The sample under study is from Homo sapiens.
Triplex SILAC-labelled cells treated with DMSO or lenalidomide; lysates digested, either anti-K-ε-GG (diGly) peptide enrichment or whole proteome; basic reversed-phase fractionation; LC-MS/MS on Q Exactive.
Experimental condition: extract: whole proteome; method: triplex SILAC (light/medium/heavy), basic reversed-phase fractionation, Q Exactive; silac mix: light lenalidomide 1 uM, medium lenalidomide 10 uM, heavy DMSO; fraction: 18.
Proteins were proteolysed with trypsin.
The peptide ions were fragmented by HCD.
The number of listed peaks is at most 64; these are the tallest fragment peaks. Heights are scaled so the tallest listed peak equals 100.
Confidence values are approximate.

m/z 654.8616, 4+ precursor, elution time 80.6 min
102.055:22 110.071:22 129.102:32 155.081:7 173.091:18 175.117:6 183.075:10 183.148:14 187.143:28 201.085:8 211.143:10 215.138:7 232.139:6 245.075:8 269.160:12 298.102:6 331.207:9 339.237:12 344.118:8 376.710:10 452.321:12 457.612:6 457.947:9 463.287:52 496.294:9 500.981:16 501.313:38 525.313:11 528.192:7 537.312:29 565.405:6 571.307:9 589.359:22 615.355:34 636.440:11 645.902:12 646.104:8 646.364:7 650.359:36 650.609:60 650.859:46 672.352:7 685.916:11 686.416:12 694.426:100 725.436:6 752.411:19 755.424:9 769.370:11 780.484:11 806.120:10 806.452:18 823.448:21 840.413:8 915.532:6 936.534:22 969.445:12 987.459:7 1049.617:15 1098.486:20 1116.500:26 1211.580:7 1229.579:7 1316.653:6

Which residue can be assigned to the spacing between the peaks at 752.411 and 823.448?
The two peaks differ by 71.037; this matches alanine (A), residue mass 71.037.

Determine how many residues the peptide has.
24 amino acid residues.

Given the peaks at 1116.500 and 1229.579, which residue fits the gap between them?
The peaks are 113.079 apart, matching leucine or isoleucine (L/I) with residue mass 113.084.

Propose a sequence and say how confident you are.
EADETKLAEEIPLKILAHNGLVGR
Certainty: very high

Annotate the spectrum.
175.117 is y1+ | 232.139 is y2+ | 331.207 is y3+ | 501.313 is y5+ | 615.355 is y6+ | 752.411 is y7+ | 376.710 is y7++ | 823.448 is y8+ | 936.534 is y9+ | 1049.617 is y10+ | 525.313 is y10++ | 589.359 is y11++ | 645.902 is y12++ | 694.426 is y13++ | 463.287 is y13+++ | 500.981 is y14+++ | 915.532 is y17++ | 806.120 is y22+++ | 201.085 is b2+ | 987.459 is b9+ | 1116.500 is b10+ | 1229.579 is b11+ | 685.916 is y13-NH3++ | 183.075 is b2-H2O+ | 298.102 is b3-H2O+ | 528.192 is b5-H2O+ | 769.370 is b7-H2O+ | 840.413 is b8-H2O+ | 969.445 is b9-H2O+ | 1098.486 is b10-H2O+ | 1211.580 is b11-H2O+ | 102.055 is a1+ | 173.091 is a2+ | 650.359 is parent-H2O++++ | 650.609 is parent-NH3++++ | 183.148 is internal-IP-CO | 211.143 is internal-IP | 245.075 is internal-DE | 339.237 is internal-PLK | 452.321 is internal-IPLK | 565.405 is internal-PLKIL | 636.440 is internal-PLKILA | 110.071 is immonium H | 650.859 is parent-NH3++++ 13C | 686.416 is y13-NH3++ 13C | 806.452 is y22+++ 13C

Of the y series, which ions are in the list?
y1, y2, y3, y5, y6, y7, y8, y9, y10, y11, y12, y13, y14, y17 and y22.